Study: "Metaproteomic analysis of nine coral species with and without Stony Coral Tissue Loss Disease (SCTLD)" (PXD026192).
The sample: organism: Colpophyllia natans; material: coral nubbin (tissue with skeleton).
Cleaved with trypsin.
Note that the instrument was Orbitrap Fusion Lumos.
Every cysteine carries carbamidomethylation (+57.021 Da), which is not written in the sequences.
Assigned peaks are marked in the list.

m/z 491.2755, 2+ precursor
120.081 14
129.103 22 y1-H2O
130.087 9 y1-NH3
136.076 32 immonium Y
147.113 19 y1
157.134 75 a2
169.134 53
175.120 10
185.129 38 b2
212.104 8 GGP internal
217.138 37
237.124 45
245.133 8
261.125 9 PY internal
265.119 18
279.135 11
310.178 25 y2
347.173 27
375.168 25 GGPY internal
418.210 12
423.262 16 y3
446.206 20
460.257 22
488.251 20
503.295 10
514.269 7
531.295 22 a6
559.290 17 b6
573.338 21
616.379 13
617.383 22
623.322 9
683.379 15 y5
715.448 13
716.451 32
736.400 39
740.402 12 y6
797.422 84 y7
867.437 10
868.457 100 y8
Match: IAGGPYIYK
Confidence: 0.99
Also possible: none
Modified residues: none; Elemental formula: C48H72N10O12; Mass error: +3.4 ppm; Backbone bonds with an ion: 7 of 8; Neutral mass: 980.536 Da